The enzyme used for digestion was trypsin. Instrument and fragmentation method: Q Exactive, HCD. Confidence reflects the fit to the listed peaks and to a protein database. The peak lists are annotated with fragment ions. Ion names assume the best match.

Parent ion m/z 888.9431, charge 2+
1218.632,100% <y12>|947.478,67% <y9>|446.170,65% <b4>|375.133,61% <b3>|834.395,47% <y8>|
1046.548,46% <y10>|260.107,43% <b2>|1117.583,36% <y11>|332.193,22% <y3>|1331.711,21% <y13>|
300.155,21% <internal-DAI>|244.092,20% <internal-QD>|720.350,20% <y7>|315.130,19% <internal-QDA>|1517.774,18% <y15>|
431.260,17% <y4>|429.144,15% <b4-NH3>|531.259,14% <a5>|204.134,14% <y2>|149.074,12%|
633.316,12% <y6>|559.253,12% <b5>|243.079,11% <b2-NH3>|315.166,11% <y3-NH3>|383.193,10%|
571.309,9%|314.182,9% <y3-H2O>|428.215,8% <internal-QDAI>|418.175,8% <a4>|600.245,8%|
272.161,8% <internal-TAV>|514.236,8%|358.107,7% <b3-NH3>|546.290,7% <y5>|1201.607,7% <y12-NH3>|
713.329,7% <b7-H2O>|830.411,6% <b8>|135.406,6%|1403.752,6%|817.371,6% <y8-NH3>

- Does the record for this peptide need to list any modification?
  Modifications to report: none.

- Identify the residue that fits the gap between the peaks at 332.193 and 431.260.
  The peaks are 99.067 apart, matching valine (V) with residue mass 99.068.

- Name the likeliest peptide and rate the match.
  MQDAITAVINSSDVQGK
Conf.: 0.99
Other candidates: none close

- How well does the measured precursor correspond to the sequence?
  Theory gives m/z 888.9435; the error is then -0.4 ppm.

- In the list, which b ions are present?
  b2, b3, b4, b5 and b8.